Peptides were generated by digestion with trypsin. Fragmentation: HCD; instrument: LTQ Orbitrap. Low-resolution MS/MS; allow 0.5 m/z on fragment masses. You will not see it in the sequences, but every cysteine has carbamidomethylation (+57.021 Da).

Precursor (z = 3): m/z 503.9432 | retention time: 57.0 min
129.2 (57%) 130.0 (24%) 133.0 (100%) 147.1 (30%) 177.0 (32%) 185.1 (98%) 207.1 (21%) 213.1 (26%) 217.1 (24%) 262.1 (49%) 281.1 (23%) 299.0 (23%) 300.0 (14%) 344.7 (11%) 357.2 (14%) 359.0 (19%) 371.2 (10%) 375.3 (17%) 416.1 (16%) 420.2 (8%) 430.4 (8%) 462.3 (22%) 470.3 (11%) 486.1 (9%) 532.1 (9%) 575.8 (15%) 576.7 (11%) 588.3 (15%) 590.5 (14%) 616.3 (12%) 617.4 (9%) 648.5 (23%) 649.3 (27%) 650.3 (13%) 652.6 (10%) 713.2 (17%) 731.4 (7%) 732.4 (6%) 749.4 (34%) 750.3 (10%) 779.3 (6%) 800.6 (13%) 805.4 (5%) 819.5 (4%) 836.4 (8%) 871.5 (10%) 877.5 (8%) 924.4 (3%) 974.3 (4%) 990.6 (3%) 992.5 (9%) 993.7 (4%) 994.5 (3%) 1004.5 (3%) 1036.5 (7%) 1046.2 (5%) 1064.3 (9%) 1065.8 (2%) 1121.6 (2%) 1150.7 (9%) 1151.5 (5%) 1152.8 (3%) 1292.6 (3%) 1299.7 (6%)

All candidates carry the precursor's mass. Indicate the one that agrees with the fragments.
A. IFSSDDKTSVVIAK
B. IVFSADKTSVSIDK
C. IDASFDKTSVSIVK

Answer: B
Compare the matched b and y ions: 6 for A, 14 for B and 7 for C.

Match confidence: very high
Explained peaks: 129.2 y1-H2O, 147.1 y1, 185.1 a2, 213.1 b2, 262.1 y2, 281.1 y5^2+, 357.2 y3-H2O, 375.3 y3, 430.4 y8-H2O^2+, 462.3 y4, 532.1 y10^2+, 575.8 y11^2+, 648.5 y6, 649.3 y12^2+, 731.4 y7-H2O, 749.4 y7, 750.3 y7 isotope, 877.5 y8, 992.5 y9, 993.7 y9 isotope, 1150.7 y11, 1151.5 y11 isotope